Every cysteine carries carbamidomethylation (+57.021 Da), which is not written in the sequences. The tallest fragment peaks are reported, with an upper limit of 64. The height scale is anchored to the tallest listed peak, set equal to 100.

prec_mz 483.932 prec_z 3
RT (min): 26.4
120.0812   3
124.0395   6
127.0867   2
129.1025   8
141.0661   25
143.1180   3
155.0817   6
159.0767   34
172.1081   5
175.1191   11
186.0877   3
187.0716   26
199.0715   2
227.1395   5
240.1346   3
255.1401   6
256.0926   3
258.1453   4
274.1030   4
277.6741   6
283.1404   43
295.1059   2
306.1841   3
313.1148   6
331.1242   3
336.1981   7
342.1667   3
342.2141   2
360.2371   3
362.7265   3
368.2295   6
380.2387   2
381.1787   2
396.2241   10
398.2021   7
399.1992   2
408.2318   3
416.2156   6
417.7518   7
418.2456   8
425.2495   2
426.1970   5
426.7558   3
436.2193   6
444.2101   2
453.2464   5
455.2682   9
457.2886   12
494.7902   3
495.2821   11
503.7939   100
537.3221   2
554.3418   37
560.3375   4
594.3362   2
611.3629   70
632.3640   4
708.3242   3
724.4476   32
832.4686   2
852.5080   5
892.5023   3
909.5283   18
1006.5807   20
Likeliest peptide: GESGLPGQLGPPGKR
Conf.: 99%
Neutral mass: 1448.774 Da
Residues whose order the peaks leave open: G1-E2, G13-K14
What each peak is: 175.12 is y(1) | 360.24 is y(3) | 457.29 is y(4) | 554.34 is y(5) | 277.67 is y(5)++ | 611.36 is y(6) | 306.18 is y(6)++ | 724.45 is y(7) | 362.73 is y(7)++ | 852.51 is y(8) | 426.76 is y(8)++ | 909.53 is y(9) | 455.27 is y(9)++ | 1006.58 is y(10) | 503.79 is y(10)++ | 560.34 is y(11)++ | 632.36 is y(13)++ | 187.07 is b(2) | 274.10 is b(3) | 331.12 is b(4) | 444.21 is b(5) | 172.11 is y(3)-NH3++ | 594.34 is y(6)-NH3 | 418.25 is y(8)-NH3++ | 892.50 is y(9)-NH3 | 495.28 is y(10)-NH3++ | 256.09 is b(3)-H2O | 313.11 is b(4)-H2O | 426.20 is b(5)-H2O | 159.08 is a(2) | 416.22 is a(5) | 127.09 is internal PG-CO | 155.08 is internal PG | 186.09 is internal GQ | 240.13 is internal SGL-H2O | 258.15 is internal SGL | 283.14 is internal PGQ | 396.22 is internal LPGQ | 453.25 is internal PGQLG

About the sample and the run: Fragmented using HCD. Material: synthetic peptides.